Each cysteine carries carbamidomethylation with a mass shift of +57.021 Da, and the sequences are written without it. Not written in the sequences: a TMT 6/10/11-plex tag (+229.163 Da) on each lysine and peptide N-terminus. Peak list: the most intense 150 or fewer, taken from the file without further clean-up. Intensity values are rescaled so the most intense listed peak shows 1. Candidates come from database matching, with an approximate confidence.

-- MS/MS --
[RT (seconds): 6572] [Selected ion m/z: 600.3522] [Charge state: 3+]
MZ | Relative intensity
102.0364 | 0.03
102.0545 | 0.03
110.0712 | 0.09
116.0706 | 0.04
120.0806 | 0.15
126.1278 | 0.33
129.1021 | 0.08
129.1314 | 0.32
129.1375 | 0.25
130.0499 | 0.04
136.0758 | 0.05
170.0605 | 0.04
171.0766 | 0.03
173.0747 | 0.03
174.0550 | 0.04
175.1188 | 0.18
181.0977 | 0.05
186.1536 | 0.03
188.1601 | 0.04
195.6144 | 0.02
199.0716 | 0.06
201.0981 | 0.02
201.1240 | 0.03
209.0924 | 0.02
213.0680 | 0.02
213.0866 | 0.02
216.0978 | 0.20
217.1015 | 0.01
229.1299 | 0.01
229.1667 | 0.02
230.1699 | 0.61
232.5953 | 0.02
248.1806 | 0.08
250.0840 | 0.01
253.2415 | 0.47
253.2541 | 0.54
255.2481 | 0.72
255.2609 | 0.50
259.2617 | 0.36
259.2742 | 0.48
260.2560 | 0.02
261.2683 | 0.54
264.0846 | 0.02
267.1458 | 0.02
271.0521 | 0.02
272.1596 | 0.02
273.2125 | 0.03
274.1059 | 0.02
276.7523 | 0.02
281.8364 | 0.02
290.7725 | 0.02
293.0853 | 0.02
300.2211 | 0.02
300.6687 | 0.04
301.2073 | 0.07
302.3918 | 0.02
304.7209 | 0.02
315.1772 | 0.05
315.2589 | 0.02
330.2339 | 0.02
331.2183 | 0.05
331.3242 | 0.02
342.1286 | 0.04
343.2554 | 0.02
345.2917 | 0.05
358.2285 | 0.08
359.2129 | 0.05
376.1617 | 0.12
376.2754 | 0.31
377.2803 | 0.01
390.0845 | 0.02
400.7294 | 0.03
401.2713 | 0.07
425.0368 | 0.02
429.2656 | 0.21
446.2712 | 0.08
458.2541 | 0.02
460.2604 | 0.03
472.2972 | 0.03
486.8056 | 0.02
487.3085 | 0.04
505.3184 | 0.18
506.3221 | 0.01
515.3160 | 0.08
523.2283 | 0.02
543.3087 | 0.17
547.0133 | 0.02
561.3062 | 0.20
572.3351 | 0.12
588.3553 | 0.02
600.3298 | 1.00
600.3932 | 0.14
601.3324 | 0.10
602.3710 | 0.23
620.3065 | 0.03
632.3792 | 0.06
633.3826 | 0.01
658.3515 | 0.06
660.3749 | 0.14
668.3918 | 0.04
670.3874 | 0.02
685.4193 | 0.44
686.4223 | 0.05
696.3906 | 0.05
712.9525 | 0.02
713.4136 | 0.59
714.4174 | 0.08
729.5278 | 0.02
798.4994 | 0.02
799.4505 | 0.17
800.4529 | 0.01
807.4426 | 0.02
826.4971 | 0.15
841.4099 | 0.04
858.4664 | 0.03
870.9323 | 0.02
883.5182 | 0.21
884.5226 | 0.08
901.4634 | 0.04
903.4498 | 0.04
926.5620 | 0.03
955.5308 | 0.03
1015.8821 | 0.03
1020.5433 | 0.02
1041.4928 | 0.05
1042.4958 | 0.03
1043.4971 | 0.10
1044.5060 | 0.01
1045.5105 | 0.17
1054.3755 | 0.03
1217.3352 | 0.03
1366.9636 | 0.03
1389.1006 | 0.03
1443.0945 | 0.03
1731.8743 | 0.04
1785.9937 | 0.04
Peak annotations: y1 +K (376.2754), y2 +E (505.3184), y3 +P (602.3710), b1 +A (301.2073), b2 +G (358.2285), b3 +A (429.2656), b4 +N (543.3087), b6 +GL (713.4136), b7 +L (826.4971), b8 +G (883.5182), y2-H2O (487.3085), y5-H2O (799.4505), b6-NH3 (696.3906), a1 (273.2125), a2 (330.2339), a3 (401.2713), a4 (515.3160), a6 (685.4193), a7 (798.4994), imm E (102.0545), tag ion (230.1699), tag reporter (126.1278), tag reporter (129.1314), tag reporter (129.1375), y1 iso1 (377.2803), y2 iso1 (506.3221), a6 iso1 (686.4223), b6 iso1 (714.4174), y5-H2O iso1 (800.4529), b8 iso1 (884.5226)
Peptide call: AGANGLLGVNTPEK (99%)
Chemical formula: C73[13C]8H137N19[15N]2O24
Calculated monoisotopic mass: 1798.0354 Da
Matched intensity: 35%
Backbone bonds with an ion: 10 of 13
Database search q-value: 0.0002
Protein match: Acyl-CoA dehydrogenase/oxidase N-terminal domain-containing protein (MGAL_10B044758, A0A8B6CNH5)
Protein positions: 100-113
Taxon: Mytilus galloprovincialis
Precursor neutral mass: 1798.035 Da
Order not fixed by the main ion series: G5-L6, V9-T11

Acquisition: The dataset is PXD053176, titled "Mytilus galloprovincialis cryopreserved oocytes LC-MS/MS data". Sample source (organism): Mytilus galloprovincialis. Recorded for this sample: material: oocytes; multiplexed conditions: seawater control, DMSO 1.5 M, ethylene glycol 1.5 M, each cryoprotectant with flash freezing or monitored slow freezing; fraction: 5. Digestion of the proteins employed trypsin. Measurements were performed with LTQ Orbitrap Elite as the instrument.